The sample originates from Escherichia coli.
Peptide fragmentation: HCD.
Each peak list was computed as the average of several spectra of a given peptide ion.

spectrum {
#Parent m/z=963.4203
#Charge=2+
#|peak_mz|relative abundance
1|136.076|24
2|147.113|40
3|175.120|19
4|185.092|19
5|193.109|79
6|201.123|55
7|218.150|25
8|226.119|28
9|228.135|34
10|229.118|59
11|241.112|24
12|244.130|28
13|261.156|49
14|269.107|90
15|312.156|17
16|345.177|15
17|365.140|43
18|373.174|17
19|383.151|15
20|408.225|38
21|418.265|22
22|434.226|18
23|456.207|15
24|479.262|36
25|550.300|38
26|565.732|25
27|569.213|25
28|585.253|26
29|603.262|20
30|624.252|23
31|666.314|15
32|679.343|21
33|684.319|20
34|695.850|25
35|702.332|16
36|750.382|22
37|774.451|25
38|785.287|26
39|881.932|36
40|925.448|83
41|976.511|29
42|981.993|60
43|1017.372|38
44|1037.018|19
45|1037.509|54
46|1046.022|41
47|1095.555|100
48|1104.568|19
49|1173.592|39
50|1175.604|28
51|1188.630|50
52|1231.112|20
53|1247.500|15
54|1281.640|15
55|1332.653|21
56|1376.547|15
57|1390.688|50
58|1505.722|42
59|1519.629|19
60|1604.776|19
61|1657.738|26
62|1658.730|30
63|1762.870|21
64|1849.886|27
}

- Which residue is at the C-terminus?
  Lysine, written K.

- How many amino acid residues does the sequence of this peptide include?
  Residue count: 17.

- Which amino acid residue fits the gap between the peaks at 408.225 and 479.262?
  The gap comes to 71.037. The residue that fits is alanine (A), residue mass 71.037.

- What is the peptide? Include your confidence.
  HMNADTDYS(fo)IAEAAFNK - very likely

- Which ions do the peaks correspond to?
    147.113 y1
  261.156 y2
  408.225 y3
  479.262 y4
  550.300 y5
  679.343 y6
  750.382 y7
  1657.738 y15
  269.107 b2
  383.151 b3
  569.213 b5
  785.287 b7
  1247.500 b11
  624.252 b11(2+)
  1376.547 b12
  244.130 y2-NH3
  365.140 b3-H2O
  241.112 a2
  136.076 Y immonium
  1658.730 y15 iso1

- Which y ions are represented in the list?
  y1, y2, y3, y4, y5, y6, y7 and y15.

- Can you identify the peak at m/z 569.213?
  It is b5 at m/z 569.213: the first 5 residues (HMNAD), charge 1+.